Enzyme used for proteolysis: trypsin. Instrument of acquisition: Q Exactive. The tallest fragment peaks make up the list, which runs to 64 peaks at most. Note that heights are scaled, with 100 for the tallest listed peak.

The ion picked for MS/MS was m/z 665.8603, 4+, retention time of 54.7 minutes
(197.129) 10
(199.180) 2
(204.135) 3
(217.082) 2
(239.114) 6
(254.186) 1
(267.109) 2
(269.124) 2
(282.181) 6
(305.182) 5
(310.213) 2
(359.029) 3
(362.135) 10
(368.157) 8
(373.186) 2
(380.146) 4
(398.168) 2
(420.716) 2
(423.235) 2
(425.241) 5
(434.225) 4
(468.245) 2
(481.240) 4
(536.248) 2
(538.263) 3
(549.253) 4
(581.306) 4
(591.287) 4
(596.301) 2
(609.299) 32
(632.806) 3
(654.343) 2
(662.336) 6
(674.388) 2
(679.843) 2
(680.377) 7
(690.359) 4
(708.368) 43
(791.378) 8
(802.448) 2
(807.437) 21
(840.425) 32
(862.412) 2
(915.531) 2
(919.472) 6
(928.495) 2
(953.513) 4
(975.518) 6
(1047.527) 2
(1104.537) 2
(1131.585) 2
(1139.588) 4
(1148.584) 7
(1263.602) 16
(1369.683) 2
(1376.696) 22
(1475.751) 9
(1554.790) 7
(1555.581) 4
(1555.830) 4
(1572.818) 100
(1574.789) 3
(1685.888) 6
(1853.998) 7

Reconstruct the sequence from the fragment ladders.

The precursor's neutral mass is 2659.412 Da, given m/z 665.8603 and charge 4+.

y ladder as read from the C-terminus, with water plus a proton (19.018) as the base:
y2 204.135: +185.117 = a gap, perhaps G + K
y3 305.182: +101.047 = T
y4 434.225: +129.043 = E
y5 549.253: +115.028 = D
y6 662.336: +113.083 = L/I
y7 791.378: +129.042 = E
y8 919.472: +128.094 = K
y9 1047.527: +128.055 = Q
y10 1148.584: +101.057 = T
y11 1263.602: +115.018 = D
y12 1376.696: +113.094 = L/I
y13 1475.751: +99.055 = V
y14 1572.818: +97.067 = P
y15 1685.888: +113.070 = L/I
Mass difference, last y ion to MH+: 974.53 = a gap of unknown composition

b series, read from the N-terminus, beginning at a proton (1.007):
b2 239.114: +238.107 = a gap, perhaps H + T
b3 368.157: +129.043 = E
b4 481.240: +113.083 = L/I
b5 538.263: +57.023 = G
b6 609.299: +71.036 = A
b7 708.368: +99.069 = V
b8 807.437: +99.069 = V
b10 975.518: +168.081 = a gap, perhaps A + P

The steps fix [gap 238.107]ELGAVV[gap 168.081]LPVLDTQKELDET[gap 185.117], where a mass stands for residues that they leave open. L stands for leucine or isoleucine, which have the same mass.

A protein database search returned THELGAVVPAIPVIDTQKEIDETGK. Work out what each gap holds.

238.107: TH, 238.107 by calculation
168.081: PA, 168.090 by calculation
185.117: GK, 185.116 by calculation
Whole peptide: calculated 2659.407 Da, measured 2659.412.

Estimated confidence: near certain
Fragment matches: y14 1572.818, b7 708.368, b6 609.299, y12 1376.696, b8 807.437, y11 1263.602, internal VP 197.129, y13 1475.751, b3 368.157, y7 791.378, y14-H2O 1554.790, y10 1148.584, y17 1853.998, a7 680.377, y6 662.336, y8 919.472, internal PAI 282.181, b10 975.518, b2 239.114, y15 1685.888, y3 305.182, internal PVID 425.241, a6 581.306, y4 434.225, b7-H2O 690.359, b6-H2O 591.287, y5 549.253, b4 481.240, y2 204.135, b5 538.263, internal PVIDTQ 654.343, y12-H2O++ 679.843, internal HE 267.109, internal IPV 310.213, y9 1047.527
Likely interfering peptide: DTYIPFQYSAK (2+), giving b2 217.082, b3 380.146, y4 468.245, y5 596.301, y7 840.425, y8 953.513